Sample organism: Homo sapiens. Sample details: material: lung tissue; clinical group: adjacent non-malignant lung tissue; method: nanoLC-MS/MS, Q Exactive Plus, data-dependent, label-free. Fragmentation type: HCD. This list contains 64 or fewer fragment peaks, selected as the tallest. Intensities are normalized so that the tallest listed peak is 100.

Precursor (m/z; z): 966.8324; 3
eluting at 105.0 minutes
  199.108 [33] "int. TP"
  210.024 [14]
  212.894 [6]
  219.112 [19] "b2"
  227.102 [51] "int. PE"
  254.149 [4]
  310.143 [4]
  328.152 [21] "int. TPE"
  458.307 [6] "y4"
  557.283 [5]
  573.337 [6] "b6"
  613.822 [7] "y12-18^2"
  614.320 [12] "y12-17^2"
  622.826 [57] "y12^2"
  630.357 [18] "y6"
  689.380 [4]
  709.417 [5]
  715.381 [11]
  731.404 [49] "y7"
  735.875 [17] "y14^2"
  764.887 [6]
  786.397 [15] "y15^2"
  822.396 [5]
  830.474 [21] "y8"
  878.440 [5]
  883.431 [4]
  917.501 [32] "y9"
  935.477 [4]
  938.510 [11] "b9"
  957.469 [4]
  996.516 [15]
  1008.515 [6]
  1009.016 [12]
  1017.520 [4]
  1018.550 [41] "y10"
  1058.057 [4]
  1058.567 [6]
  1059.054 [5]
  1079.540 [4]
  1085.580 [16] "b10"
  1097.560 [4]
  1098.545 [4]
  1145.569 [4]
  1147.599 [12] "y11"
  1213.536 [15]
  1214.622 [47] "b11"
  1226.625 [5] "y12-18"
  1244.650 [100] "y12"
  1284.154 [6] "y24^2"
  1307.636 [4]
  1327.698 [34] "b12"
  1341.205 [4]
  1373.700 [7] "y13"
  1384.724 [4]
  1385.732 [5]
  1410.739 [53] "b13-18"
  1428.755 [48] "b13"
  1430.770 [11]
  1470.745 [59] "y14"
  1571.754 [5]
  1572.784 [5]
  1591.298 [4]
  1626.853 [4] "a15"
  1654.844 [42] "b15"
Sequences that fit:
#1 AFLGALLDHFEITPEPETSVTGDRVAL, 99%
Modified residues: none; Molecular formula: C131H204N32O42; Calculated monoisotopic mass: 2897.4811 Da; Precursor mass error: -2.0 ppm; Share of listed intensity explained: 80%; Backbone bonds with an ion: 17 of 26; From protein: Collagen alpha-6(VI) chain (COL6A6, A6NMZ7); Position in protein: 1986-2012; Order taken from the database: A1-F2, G4-L6, L7-H9, G22-D23, R24-L27